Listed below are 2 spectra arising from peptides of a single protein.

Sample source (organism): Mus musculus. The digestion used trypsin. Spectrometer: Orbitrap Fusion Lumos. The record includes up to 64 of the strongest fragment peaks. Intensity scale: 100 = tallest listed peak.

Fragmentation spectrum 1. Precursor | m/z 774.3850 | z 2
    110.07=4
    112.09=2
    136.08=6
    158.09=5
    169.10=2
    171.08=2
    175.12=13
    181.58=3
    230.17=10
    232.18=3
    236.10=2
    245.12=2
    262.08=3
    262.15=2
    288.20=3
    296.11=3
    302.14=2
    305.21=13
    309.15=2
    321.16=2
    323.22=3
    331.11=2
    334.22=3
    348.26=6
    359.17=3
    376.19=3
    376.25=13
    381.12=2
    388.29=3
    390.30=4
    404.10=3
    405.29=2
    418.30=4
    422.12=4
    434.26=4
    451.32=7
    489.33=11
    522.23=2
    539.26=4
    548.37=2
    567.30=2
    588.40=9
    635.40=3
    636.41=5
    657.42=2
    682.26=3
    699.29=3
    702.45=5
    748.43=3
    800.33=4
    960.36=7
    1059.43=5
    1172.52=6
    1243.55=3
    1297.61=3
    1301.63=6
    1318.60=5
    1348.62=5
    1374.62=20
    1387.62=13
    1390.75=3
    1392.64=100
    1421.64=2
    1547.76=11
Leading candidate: (tmtpro)-ALVC(cam)TC(cam)YGGSR - firm, 99%
Assigned peaks:
376.25	b1
305.21	tag ion
175.12	y1
1547.76	parent
489.33	b2
588.40	b3
960.36	y8
348.26	a1
136.08	immonium Y
1172.52	y10
1059.43	y9
158.09	y1-NH3
800.33	y7
539.26	y5
422.12	internal C(cam)TC(cam)
748.43	b4
699.29	y6
404.10	internal C(cam)TC(cam)-H2O
376.19	y4
359.17	y4-NH3
682.26	y6-NH3
381.12	internal C(cam)YG
245.12	y2-NH3
302.14	y3-NH3
522.23	y5-NH3
262.15	y2
112.09	immonium R-NH3

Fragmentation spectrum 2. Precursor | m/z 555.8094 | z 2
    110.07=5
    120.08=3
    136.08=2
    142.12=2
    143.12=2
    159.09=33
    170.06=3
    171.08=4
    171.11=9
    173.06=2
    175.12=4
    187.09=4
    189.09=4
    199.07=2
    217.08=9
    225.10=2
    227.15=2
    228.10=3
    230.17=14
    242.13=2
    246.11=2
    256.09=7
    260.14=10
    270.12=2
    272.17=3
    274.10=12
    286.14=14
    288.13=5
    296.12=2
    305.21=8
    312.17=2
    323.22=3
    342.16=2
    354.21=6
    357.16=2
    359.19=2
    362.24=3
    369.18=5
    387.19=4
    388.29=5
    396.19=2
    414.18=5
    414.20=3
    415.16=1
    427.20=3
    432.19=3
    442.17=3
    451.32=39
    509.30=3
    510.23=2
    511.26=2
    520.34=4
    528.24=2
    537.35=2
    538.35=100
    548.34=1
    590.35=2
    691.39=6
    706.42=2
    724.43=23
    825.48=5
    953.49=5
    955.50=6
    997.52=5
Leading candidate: IGDTWSK(tmtpro) - firm, 99%
Assigned peaks:
538.35	y2
451.32	y1
159.09	immonium W
724.43	y3
286.14	b3
274.10	internal GDT
260.14	internal TW-CO
217.08	internal DT
171.11	b2
305.21	tag ion
256.09	internal GDT-H2O
369.18	b4-H2O
288.13	internal TW
825.48	y4
997.52	y6
520.34	y2-H2O
387.19	b4
189.09	internal DT-CO
143.12	a2
270.12	internal TW-H2O
199.07	internal DT-H2O
173.06	internal GD
706.42	y3-H2O
359.19	a4

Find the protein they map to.
Fibronectin (Fn1, P11276).